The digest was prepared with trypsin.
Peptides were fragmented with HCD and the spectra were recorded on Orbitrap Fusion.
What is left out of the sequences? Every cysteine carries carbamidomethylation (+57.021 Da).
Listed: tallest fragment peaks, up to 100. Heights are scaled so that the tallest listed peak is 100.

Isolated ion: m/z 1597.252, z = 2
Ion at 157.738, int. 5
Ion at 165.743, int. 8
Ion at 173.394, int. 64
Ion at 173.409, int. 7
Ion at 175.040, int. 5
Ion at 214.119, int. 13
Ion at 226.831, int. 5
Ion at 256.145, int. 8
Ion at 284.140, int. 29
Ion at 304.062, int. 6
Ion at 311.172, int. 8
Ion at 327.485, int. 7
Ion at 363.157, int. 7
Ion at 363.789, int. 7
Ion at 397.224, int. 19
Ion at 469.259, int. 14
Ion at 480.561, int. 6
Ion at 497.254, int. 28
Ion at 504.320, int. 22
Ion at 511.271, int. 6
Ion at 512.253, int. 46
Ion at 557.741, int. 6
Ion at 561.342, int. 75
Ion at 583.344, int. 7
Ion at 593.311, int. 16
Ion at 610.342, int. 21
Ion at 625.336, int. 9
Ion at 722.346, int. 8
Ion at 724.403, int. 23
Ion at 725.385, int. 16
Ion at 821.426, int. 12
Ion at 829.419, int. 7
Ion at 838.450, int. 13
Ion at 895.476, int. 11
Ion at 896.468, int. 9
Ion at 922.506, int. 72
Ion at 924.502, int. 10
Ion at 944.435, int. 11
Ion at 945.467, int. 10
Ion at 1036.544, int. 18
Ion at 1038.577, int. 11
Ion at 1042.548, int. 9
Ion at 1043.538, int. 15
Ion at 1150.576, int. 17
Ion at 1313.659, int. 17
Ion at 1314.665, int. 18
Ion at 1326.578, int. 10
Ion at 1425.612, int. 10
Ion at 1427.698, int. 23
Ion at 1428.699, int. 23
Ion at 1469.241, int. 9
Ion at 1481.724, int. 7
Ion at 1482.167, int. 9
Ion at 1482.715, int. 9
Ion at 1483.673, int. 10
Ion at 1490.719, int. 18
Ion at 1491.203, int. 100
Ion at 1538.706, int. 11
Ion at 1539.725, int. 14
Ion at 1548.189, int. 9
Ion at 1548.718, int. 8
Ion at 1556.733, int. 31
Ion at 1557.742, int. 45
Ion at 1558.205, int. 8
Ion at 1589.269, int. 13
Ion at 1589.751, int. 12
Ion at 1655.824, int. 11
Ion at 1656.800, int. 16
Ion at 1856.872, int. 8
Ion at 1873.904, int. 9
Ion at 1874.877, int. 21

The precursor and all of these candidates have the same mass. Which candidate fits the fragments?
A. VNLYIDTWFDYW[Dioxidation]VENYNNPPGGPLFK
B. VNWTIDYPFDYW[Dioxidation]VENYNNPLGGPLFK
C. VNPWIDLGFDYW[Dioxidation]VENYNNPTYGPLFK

Candidate C. Tally of matched b and y ions: 4 for A, 4 for B and 20 for C.

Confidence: 90%
Assignments:
ion	m/z
b2	214.119
internal PW-CO	256.145
internal PW	284.140
b3	311.172
internal PWI	397.224
a4	469.259
b4	497.254
y4	504.320
internal NPWI	511.271
internal PWID	512.253
y5	561.342
b5-NH3	593.311
b5	610.342
internal PWIDL	625.336
y6	724.403
b7-NH3	821.426
b7	838.450
b8	895.476
y8	922.506
y9	1036.544
b9	1042.548
y10	1150.576
y11	1313.659
y11 iso1	1314.665
y12	1427.698
y12 iso1	1428.699
y24-NH3++	1482.167
y24++	1490.719
b12	1538.706
y13-NH3	1539.725
y13	1556.733
y13 iso1	1557.742
y14	1655.824
y15-NH3	1856.872
y15	1873.904